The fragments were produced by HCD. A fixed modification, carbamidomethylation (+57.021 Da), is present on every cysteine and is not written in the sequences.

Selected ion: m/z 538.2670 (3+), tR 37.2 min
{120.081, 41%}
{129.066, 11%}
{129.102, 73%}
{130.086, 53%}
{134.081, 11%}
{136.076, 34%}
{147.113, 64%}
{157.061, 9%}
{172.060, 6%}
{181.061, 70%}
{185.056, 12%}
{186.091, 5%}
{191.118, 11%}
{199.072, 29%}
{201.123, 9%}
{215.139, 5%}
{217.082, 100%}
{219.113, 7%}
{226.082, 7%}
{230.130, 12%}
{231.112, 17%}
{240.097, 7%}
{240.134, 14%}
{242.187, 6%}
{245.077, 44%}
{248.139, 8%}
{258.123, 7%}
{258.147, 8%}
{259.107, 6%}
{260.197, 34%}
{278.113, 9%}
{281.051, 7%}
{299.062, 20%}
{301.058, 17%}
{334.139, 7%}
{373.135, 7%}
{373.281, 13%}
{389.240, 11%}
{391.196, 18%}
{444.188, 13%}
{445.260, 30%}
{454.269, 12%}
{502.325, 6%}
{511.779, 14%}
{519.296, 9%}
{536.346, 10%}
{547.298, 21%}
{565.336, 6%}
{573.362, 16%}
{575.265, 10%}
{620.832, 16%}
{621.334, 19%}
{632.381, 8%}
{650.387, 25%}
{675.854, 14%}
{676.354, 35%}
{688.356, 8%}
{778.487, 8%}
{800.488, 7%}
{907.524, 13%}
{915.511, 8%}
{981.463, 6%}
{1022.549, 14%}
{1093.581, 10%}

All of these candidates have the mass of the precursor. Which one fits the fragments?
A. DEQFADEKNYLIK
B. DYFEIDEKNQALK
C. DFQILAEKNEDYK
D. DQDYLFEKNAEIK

Answer: A
How many b and y ions does each candidate match? 15 for A, 2 for B, 3 for C and 3 for D.

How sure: high
Labelled peaks: 217.08 = a2 | 129.10 = y1-H2O | 147.11 = y1 | 130.09 = y1-NH3 | 245.08 = b2 | 120.08 = immonium F | 676.35 = y11-NH3²⁺ | 260.20 = y2 | 136.08 = immonium Y | 445.26 = y7-H2O²⁺ | 650.39 = y5 | 547.30 = y9²⁺ | 621.33 = y10²⁺ iso1 | 391.20 = int(NYL) | 620.83 = y10²⁺ | 511.78 = y8²⁺ | 1022.55 = y8 | 675.85 = y11-H2O²⁺ | 907.52 = y7 | 373.28 = y3 | 454.27 = y7²⁺ | 191.12 = int(FA-CO) | 536.35 = y4 | 1093.58 = y9 | 519.30 = int(KNYL) | 278.11 = int(NY) | 778.49 = y6 | 219.11 = int(FA) | 334.14 = int(FAD) | 373.14 = b3 | 242.19 = y2-H2O